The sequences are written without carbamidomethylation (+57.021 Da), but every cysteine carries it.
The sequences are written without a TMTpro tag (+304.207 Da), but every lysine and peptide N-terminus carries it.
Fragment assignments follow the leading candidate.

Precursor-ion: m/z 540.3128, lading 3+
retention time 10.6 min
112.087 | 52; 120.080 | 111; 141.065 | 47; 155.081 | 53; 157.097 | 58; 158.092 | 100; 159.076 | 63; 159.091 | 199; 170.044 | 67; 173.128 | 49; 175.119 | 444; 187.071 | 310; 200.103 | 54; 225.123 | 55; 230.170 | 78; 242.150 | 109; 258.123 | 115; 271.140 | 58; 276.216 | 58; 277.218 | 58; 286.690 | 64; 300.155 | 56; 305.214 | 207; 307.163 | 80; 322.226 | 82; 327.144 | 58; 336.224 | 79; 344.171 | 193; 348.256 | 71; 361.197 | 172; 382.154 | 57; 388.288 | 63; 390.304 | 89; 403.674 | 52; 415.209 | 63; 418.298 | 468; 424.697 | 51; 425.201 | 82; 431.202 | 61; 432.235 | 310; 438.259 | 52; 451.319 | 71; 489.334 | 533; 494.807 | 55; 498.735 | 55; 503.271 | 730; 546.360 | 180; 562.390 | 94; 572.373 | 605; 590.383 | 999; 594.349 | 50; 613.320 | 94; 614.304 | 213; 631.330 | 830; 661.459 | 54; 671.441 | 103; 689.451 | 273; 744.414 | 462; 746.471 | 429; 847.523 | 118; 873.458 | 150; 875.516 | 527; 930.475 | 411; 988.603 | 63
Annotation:
b3 590.38
y5 631.33
y4 503.27
b3-H2O 572.37
b2 489.33
b6 875.52
b1 418.30
y6 744.41
y1 175.12
b5 746.47
y8 930.48
internal-GE 187.07
y3 432.24
b4 689.45
y5-NH3 614.30
tag ion 305.21
imm W 159.09
y2-NH3 344.17
y2 361.20
y7 873.46
a6 847.52
internal-AW 258.12
internal-LQ 242.15
b4-H2O 671.44
y1-NH3 158.09
a3 562.39
a1 390.30
b7 988.60
y3-NH3 415.21
internal-GE-CO 159.08
internal-QAA 271.14
internal-VG 157.10
internal-GEL 300.16
a4 661.46
internal-QA 200.10
imm R-NH3 112.09
Suggested sequence: LATVGELQAAWR
Probability correct: 0.99
Mods: only the fixed ones; Elemental formula: C67[13C]7H120N18[15N]2O20; Error: +0.1 ppm; Matched intensity: 83%; Backbone bonds with an ion: 11 of 11; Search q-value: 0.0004; Protein: Versican core protein (VCAN, P13611)

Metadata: The sample was prepared from Homo sapiens. Sample details: run type: fraction series; material: spinal cord tissue; extract: high-pH reversed-phase peptide fraction; fraction: 05. Protein digestion was performed with trypsin. For these measurements the instrument was Orbitrap Astral and fragmentation was done by HCD.